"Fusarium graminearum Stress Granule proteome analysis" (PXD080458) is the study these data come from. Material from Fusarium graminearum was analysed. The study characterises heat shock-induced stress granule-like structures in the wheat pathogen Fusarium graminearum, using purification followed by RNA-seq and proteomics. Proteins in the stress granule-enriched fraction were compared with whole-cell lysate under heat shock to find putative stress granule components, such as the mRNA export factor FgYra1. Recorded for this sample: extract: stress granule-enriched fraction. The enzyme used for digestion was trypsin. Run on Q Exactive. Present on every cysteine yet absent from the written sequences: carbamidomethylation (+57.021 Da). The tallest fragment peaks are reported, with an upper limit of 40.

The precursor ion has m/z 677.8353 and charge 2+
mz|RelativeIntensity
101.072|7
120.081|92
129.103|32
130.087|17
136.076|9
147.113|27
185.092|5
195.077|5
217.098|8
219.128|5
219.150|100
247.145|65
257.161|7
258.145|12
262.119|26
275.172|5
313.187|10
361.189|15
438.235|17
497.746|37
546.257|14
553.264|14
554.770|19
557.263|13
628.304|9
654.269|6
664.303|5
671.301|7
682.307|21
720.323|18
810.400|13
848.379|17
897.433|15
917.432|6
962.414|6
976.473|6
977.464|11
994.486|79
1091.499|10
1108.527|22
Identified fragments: {"147.11": "y1 +K", "275.17": "y2 +Q", "438.24": "y3 +Y", "553.26": "y4 +D", "682.31": "y5 +E", "810.40": "y6 +K", "897.43": "y7 +S", "994.49": "y8 +P", "497.75": "y8 2+", "1108.53": "y9 +N", "554.77": "y9 2+", "628.30": "y10 2+ +F", "247.15": "b2 +VF", "361.19": "b3 +N", "917.43": "b8", "129.10": "y1-H2O", "130.09": "y1-NH3", "257.16": "y2-H2O", "258.15": "y2-NH3", "664.30": "y5-H2O", "976.47": "y8-H2O", "977.46": "y8-NH3", "1091.50": "y9-NH3", "546.26": "y9-NH3 2+", "219.15": "a2", "185.09": "int(PS)", "262.12": "int(FN)", "313.19": "int(PSK)", "720.32": "int(PSKEDY)", "101.07": "imm Q", "120.08": "imm F", "136.08": "imm Y"}
Peptide candidates: {"VFNPSKEDYQK": "99%"}
Theoretical neutral mass: 1353.6565 Da
Mass error: -0.3 ppm
Share of listed intensity explained: 92%
Backbone bonds with an ion: 10 of 10
Protein match: Cytochrome c peroxidase, mitochondrial (CCP1, Q4ING3)
Species: Gibberella zeae
Observed mass: 1353.656 Da
Order taken from the database: none